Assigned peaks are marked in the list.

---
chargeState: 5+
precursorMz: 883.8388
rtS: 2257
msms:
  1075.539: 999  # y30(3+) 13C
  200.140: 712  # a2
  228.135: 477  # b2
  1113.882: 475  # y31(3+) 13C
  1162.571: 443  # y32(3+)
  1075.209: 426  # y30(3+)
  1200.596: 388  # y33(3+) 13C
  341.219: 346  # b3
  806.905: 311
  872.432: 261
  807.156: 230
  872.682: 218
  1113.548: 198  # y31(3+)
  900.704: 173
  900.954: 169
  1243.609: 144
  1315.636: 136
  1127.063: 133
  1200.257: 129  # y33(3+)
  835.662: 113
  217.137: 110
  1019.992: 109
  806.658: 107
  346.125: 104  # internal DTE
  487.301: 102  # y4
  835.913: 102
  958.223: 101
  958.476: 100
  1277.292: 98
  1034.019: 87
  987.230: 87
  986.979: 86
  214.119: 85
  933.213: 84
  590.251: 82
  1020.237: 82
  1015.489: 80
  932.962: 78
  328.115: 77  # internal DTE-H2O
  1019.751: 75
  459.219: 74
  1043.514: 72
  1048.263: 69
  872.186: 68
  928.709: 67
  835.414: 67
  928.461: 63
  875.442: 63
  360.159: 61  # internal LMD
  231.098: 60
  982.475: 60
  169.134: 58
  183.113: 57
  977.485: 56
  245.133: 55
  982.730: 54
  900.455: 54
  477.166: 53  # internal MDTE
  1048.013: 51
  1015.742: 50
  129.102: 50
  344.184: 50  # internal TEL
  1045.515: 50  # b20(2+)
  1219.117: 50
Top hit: NILMDTELFDPATSGVRGATVHGHSLRLDENGMMFDALQR
Probability: 0.30
Also possible: NLLMDTELFDPATSGVRGATVHGHSLRLDENGMMFDALQR, 0.30; none of these, 0.40

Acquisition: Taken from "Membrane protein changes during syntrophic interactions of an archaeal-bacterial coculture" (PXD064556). Species listed for the study: Nitratidesulfovibrio vulgaris str. Hildenborough and Methanococcus maripaludis S2. Conditions of this sample: treatment: monoculture; material: whole cells; medium: CCMA medium, anaerobic, 37 °C; time: stationary phase. Digestion enzyme: trypsin. Fragment spectra were generated by HCD and measured on Orbitrap Exploris 480.